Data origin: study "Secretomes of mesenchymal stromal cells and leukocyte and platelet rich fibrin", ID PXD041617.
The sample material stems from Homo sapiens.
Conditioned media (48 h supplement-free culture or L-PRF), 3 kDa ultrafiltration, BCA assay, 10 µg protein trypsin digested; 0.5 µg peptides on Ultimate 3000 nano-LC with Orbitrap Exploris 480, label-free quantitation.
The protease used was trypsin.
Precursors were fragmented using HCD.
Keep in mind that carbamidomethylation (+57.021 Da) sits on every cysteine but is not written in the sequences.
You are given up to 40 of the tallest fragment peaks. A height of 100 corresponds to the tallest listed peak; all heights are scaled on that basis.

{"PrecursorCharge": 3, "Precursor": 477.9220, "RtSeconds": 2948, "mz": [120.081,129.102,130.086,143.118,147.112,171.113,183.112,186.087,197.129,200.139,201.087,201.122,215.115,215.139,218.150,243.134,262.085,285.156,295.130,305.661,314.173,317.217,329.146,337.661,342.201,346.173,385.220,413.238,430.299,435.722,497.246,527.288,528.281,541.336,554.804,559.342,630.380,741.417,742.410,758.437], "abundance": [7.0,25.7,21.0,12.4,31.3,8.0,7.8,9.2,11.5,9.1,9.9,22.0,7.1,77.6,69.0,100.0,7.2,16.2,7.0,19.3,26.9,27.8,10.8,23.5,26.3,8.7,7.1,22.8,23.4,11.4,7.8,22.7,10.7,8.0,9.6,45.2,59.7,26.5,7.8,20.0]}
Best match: LEVANM[Oxidation]QAELVAK [very high, 99%]
Mods: oxidation on M6
Elemental formula: C61H106N16O21S
Calculated mass: 1430.7439 Da
Precursor mass error: +0.2 ppm
Share of listed intensity explained: 78%
Backbone bonds with an ion: 10 of 12
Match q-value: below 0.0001
Neutral mass: 1430.744 Da
Stretches of unproven order: L1-E2, N5-M6
Annotated peaks: y1-H2O at 129.102 | y1-NH3 at 130.086 | internal VA-CO at 143.118 | y1 at 147.112 | internal VA at 171.113 | internal AN at 186.087 | y2-H2O at 200.139 | internal AE at 201.087 | y2-NH3 at 201.122 | a2 at 215.139 | y2 at 218.150 | b2 at 243.134 | internal NM[Oxidation] at 262.085 | internal VAN at 285.156 | y3 at 317.217 | internal QAE at 329.146 | b3 at 342.201 | b4 at 413.238 | y4 at 430.299 | y5-H2O at 541.336 | y5 at 559.342 | y6 at 630.380 | y7-NH3 at 741.417 | y7 at 758.437